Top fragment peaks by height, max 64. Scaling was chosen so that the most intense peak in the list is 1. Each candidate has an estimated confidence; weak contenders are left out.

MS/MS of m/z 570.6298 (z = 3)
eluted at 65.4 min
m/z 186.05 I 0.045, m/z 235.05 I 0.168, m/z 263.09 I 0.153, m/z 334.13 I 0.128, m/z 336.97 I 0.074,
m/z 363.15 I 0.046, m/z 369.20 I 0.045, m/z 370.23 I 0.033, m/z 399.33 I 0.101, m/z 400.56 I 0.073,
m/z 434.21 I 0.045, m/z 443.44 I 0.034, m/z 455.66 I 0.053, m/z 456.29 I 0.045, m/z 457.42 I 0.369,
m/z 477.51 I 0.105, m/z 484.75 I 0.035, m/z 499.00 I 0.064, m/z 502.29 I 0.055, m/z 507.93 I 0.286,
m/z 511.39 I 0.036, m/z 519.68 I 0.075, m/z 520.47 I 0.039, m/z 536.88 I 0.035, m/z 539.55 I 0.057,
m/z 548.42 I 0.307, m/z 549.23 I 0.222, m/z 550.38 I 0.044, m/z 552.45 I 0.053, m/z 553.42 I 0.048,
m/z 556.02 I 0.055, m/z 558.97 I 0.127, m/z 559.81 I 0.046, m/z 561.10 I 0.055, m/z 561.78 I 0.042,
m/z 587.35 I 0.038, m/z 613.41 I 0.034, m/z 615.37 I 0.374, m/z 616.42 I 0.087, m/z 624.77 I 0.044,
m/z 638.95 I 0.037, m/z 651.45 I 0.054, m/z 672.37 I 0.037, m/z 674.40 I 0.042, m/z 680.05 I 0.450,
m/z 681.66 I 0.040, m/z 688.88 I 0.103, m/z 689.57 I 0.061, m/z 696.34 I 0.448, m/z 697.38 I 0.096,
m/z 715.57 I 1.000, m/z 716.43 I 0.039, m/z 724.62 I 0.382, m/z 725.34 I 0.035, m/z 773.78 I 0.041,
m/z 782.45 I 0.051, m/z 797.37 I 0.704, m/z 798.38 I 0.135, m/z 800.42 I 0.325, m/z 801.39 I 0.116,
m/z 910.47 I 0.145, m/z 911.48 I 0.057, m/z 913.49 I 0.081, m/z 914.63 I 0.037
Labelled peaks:
ion	m/z
y7	797.37
y6	696.34
y14++	724.62
b6	615.37
b9++	457.42
b8	800.42
y10++	548.42
b10++	507.93
y5	549.23
a2	235.05
b2	263.09
y8	910.47
y7 isotope	798.38
b3	334.13
b8 isotope	801.39
y13++	688.88
y7++	399.33
y6 isotope	697.38
b6 isotope	616.42
b9	913.49
y8 isotope	911.48
b5	502.29
y3	363.15
y4	434.21
y5 isotope	550.38
b13++	674.40
b12++	638.95
b9 isotope	914.63
b7	672.37
Interpretation: YVAPAIGQLTFDATDK (confidence 0.99)
Modified residues: none
Calculated mass: 1708.8672 Da
Error: +0.2 ppm
Neutral mass: 1708.868 Da

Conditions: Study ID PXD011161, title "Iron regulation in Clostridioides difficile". Taxon: Clostridioides difficile 050-P50-2011. The digestion used trypsin. Recorded with CID fragmentation (instrument: LTQ Orbitrap Elite). Fragment masses are of low resolution, good to about 0.5 m/z.